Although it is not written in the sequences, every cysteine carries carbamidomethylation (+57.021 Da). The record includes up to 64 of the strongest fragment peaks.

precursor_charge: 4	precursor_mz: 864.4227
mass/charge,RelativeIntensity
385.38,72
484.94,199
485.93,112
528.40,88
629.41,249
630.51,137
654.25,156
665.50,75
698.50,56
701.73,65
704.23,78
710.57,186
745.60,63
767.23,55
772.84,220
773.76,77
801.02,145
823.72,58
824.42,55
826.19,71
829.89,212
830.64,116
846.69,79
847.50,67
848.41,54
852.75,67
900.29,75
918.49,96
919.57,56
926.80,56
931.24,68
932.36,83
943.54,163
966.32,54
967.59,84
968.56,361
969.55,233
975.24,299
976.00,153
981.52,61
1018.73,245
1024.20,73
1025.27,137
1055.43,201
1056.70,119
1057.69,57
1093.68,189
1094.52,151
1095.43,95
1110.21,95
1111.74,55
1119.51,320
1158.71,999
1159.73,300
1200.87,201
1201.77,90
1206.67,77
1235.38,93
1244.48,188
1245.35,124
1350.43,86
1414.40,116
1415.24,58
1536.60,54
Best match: LVHGGAPQSGDTWLSSGGQLCQYSPNQPFPLR
Confidence: strong, 90%
Mods: only the fixed ones
Share of listed intensity explained: 37%
Cleavages seen: 9 of 31
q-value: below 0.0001
Precursor neutral mass: 3453.662 Da
Matched peaks:
| m/z | ion |
|---|---|
| 385.38 | y3 |
| 629.41 | y5 |
| 968.56 | y8 |
| 484.94 | y8²⁺ |
| 528.40 | y9²⁺ |
| 1018.73 | y18²⁺ |
| 654.25 | b13²⁺ |
| 710.57 | b14²⁺ |
| 826.19 | b17²⁺ |
| 918.49 | b19²⁺ |
| 1119.51 | b22²⁺ |
| 1200.87 | b23²⁺ |
| 1244.48 | b24²⁺ |
| 1110.21 | b22-H2O²⁺ |
| 975.24 | y17²⁺ or b20²⁺ |
| 1055.43 | y9 or b21²⁺ |
| 969.55 | y8 iso1 |

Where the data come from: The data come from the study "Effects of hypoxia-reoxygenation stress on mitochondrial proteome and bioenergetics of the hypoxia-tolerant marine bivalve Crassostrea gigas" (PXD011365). organism=Magallana gigas. Protease used: trypsin. Low-resolution MS/MS; allow 0.5 m/z on fragment masses.